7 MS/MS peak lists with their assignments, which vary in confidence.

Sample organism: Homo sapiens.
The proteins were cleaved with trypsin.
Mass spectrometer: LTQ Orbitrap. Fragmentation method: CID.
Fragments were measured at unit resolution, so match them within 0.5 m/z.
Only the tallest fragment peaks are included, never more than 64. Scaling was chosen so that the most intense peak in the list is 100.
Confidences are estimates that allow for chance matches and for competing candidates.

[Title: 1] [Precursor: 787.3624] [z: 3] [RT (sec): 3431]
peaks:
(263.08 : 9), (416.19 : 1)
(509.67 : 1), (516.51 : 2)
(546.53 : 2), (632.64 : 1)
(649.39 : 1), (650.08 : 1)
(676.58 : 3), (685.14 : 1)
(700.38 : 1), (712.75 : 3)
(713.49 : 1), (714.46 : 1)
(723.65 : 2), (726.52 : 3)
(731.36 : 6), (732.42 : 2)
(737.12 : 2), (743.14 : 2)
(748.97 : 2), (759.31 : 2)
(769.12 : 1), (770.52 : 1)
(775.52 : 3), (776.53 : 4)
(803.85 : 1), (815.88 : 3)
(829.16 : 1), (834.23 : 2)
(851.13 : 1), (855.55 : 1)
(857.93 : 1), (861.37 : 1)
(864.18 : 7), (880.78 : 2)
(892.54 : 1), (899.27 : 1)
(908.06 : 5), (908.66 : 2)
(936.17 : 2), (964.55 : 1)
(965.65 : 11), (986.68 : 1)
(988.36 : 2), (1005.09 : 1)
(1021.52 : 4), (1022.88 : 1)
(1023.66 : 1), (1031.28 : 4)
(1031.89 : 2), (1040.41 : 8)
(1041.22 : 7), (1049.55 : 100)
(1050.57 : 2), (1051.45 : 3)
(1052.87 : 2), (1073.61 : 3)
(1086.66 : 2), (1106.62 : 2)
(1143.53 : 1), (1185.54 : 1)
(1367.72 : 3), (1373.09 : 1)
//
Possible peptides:
* EN[+0.9840]GSDNLPSSAGSGDKPLSDPAPF (prob. 0.75)
* ENGSDN[+0.9840]LPSSAGSGDKPLSDPAPF (prob. 0.10)
These differ only in where the modification sits.
Neutral mass: 2359.065 Da
Fragment assignments (first sequence):
263.08  y(2)
546.53  y(5)
723.65  y(15)++
731.36  b(7)
732.42  b(7) isotope
815.88  y(17)++
908.06  b(19)++
965.65  b(20)++
1049.55  b(22)++
1073.61  b(11)

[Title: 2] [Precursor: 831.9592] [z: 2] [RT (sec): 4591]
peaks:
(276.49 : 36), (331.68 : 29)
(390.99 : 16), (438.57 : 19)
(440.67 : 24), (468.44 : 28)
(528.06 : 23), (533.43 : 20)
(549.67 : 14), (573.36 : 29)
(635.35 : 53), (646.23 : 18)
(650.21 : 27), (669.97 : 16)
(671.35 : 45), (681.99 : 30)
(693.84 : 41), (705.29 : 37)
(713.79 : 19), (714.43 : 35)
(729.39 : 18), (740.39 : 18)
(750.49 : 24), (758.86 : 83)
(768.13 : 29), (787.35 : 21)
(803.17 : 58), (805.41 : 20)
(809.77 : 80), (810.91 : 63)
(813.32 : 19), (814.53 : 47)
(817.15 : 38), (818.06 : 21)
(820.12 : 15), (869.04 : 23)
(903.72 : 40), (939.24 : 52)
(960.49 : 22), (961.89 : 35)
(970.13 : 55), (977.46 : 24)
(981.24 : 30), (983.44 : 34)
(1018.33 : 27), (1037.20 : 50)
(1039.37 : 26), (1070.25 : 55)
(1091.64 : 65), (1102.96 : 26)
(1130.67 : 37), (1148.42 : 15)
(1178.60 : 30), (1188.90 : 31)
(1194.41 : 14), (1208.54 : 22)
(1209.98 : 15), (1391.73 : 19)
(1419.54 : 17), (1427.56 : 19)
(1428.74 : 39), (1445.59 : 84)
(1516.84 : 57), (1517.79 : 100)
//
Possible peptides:
* IAIFGATGQTGLTTLAQ (prob. 0.65)
Neutral mass: 1661.904 Da
Fragment assignments:
533.43  y(5)
573.36  b(6)
646.23  y(6)
787.35  y(8)-NH3
960.49  b(10)
1130.67  b(12)
1516.84  b(16)

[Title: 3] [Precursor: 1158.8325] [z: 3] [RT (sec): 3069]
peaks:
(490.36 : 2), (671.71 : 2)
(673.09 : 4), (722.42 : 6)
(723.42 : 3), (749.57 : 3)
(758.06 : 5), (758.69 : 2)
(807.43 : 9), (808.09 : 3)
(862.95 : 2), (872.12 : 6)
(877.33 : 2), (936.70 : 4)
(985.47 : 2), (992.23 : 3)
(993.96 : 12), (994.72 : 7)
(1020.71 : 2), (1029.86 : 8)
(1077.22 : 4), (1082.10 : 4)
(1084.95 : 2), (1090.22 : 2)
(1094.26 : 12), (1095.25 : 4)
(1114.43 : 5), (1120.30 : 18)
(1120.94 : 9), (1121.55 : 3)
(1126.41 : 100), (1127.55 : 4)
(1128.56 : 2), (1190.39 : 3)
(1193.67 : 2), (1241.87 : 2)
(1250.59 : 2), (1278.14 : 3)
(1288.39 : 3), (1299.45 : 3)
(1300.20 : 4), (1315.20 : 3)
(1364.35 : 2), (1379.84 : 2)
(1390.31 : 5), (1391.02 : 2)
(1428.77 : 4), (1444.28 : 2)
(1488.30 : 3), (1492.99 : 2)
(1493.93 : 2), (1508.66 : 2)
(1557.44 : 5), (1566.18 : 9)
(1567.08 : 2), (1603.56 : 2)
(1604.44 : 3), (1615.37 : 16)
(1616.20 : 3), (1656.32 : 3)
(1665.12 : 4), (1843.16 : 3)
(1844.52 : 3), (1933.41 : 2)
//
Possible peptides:
* C[+71.0371]GSGPVHISGQHLVAVEEDAES[+79.9663]EDEEEEDVK (prob. 0.85)
Neutral mass: 3473.476 Da
Fragment assignments:
722.42  b(14)++
758.06  b(15)++
807.43  b(16)++
872.12  b(17)++
877.33  y(7)
936.70  b(18)++
992.23  y(8)
993.96  b(19)++
1029.86  b(20)++
1094.26  b(21)++
1126.41  p-H3PO4+++
1190.39  y(10)-H3PO4
1250.59  b(24)-H3PO4++
1278.14  y(23)-H3PO4++
1288.39  y(10)
1299.45  b(24)++
1315.20  b(25)-H3PO4++
1364.35  b(25)++
1379.84  b(26)-H3PO4++
1428.77  b(26)++
1444.28  b(27)-H3PO4++
1508.66  b(28)-H3PO4++
1566.18  b(29)-H3PO4++
1603.56  y(13)
1615.37  b(29)++

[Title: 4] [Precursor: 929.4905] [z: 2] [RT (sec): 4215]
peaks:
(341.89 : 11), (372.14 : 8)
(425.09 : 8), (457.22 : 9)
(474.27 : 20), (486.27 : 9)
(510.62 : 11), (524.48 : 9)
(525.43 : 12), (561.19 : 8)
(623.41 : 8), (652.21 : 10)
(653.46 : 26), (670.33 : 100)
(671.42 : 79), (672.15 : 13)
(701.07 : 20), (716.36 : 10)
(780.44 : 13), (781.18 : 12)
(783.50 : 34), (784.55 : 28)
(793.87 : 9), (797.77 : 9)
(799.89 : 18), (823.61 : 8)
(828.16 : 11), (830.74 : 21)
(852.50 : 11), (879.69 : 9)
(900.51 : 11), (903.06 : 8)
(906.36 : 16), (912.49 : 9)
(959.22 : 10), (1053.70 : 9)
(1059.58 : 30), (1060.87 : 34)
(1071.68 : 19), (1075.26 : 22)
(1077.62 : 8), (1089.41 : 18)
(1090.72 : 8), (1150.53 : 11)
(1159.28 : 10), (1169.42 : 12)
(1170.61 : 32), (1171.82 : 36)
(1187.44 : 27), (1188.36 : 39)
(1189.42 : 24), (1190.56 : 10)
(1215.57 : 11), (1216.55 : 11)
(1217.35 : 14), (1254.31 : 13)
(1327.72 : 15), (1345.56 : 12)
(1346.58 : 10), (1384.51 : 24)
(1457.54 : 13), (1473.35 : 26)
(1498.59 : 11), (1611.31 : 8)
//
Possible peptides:
* VN[+0.9840]GLEEGVEFLPVNNVK (prob. 0.70)
Neutral mass: 1856.966 Da
Fragment assignments:
474.27  y(4)
486.27  a(5)
652.21  y(6)-H2O
670.33  y(6)
672.15  a(7)
781.18  b(8)-H2O
783.50  y(7)
793.87  y(14)++
1059.58  y(9)
1075.26  b(10)
1170.61  b(11)-H2O
1188.36  b(11)
1189.42  b(11) isotope
1215.57  y(11)
1384.51  b(13)
1498.59  b(14)

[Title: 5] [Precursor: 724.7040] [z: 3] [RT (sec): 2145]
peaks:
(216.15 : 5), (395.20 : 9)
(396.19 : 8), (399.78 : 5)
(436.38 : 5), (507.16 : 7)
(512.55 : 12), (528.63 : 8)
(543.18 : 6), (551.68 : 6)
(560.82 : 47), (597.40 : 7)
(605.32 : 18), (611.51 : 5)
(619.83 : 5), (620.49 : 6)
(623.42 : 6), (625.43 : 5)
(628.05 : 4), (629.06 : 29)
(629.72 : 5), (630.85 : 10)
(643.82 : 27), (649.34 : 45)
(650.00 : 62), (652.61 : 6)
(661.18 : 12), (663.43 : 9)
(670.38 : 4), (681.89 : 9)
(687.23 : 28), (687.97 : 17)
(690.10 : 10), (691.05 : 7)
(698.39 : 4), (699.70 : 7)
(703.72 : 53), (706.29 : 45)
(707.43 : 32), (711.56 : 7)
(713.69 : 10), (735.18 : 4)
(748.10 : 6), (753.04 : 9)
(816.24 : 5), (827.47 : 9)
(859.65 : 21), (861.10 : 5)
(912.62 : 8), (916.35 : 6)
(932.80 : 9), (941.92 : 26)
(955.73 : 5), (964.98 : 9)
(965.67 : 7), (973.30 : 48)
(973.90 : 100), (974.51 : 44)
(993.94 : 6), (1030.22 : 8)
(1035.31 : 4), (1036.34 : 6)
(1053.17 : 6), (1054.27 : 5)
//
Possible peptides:
* LLGGNSQFVHPSHHPEIM[+15.9949]R (prob. 0.98)
Modified residues: oxidation on M18
Monoisotopic mass: 2171.0694 Da
Precursor error: +9.5 ppm
Neutral mass: 2171.090 Da
Fragment assignments:
399.78  y(6)++
629.06  y(10)++
649.34  y(17)+++
661.18  y(5)
670.38  b(7)
687.23  y(18)+++
687.97  b(13)++
859.65  y(14)++
973.90  y(17)++
1030.22  y(18)++

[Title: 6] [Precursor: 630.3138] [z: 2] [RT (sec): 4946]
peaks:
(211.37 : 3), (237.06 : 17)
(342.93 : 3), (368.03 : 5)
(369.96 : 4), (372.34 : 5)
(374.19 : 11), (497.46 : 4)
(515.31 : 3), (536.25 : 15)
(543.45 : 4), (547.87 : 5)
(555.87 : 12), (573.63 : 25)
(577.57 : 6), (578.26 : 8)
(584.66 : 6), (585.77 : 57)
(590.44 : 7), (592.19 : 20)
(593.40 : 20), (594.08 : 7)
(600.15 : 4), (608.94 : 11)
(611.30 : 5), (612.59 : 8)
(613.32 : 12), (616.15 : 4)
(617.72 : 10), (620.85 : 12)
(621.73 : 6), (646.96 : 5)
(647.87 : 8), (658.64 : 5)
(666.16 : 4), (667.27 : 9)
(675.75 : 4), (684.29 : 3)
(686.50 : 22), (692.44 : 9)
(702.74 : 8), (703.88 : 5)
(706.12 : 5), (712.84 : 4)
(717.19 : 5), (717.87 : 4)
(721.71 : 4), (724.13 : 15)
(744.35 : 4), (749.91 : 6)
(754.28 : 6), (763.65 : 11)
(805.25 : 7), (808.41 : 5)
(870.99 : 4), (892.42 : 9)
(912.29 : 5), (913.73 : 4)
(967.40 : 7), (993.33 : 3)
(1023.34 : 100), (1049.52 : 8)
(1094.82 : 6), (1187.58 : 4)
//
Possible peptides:
* FYGPAGPYGIFA (prob. 0.55)
Neutral mass: 1258.613 Da
Fragment assignments:
237.06  y(2)
368.03  b(3)
536.25  b(5)
593.40  b(6)
667.27  y(6)
724.13  y(7)
892.42  y(9)
1023.34  b(10)

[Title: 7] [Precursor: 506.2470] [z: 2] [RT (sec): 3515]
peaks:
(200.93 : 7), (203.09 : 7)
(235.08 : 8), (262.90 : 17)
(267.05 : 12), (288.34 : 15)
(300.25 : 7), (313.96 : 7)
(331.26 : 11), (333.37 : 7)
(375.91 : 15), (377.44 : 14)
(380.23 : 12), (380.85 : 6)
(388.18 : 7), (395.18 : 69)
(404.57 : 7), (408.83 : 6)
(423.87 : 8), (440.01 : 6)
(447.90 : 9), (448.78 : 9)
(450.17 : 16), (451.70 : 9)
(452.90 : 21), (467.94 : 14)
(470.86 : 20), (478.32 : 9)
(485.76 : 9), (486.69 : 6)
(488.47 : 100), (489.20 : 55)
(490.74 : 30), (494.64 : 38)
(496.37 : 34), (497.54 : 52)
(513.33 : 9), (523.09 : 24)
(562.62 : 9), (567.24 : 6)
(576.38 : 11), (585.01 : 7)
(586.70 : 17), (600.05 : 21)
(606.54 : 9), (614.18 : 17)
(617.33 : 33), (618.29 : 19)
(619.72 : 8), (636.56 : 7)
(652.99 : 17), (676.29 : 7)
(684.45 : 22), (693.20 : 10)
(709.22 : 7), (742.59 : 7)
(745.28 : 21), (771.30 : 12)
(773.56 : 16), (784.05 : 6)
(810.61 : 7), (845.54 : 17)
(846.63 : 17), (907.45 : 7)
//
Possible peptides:
* DFLLQQTM[+15.9949] (prob. 0.99)
Modified residues: oxidation on M8
Monoisotopic mass: 1010.4743 Da
Precursor error: +5.1 ppm
Neutral mass: 1010.479 Da
Fragment assignments:
235.08  a(2)
262.90  b(2)
267.05  y(2)
375.91  b(3)
395.18  y(3)
489.20  b(4)
497.54  p-H2O++
523.09  y(4)
617.33  b(5)
745.28  b(6)